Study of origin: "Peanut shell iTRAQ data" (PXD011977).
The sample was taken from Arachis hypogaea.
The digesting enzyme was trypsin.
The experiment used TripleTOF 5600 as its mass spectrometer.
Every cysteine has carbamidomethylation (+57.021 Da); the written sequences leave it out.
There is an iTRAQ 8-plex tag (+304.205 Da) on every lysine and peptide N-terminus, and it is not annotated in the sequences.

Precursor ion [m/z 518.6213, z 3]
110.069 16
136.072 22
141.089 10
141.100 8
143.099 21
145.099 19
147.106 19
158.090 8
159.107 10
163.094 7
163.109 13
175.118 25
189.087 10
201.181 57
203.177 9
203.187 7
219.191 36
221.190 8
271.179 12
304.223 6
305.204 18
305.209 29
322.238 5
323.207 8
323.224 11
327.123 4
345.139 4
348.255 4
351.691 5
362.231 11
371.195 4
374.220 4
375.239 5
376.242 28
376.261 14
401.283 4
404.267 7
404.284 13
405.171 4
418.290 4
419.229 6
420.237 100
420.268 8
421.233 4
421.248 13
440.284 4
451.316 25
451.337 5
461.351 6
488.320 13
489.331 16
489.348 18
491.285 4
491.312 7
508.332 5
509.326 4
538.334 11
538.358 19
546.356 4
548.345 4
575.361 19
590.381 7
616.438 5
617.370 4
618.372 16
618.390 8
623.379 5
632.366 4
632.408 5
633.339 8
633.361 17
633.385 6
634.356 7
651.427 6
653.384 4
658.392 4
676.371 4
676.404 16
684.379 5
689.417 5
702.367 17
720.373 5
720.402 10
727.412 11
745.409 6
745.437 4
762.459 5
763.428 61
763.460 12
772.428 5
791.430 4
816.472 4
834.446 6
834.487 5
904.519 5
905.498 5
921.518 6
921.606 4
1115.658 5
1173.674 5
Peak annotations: 420.237 = b1+ | 763.428 = y7+ | 175.118 = y1+ | 575.361 = y5+ | 702.367 = b4-H2O+ | 633.361 = b3+ | 676.404 = y6+ | 488.320 = y4+ | 271.179 = y2-NH3+ | 158.090 = y1-NH3+ | 491.312 = a2+ | 745.409 = y7-H2O+ | 921.518 = y9+ | 720.373 = b4+ | 401.283 = y3+ | 791.430 = b5+ | 658.392 = y6-H2O+ | 816.472 = y8-H2O+
Possible peptides:
- DVNSASTSSLLR (0.99)
Modified residues: only the fixed ones; Formula: C57[13C]7H112N19[15N]O24; Share of listed intensity explained: 29%; Backbone bonds with an ion: 9 of 11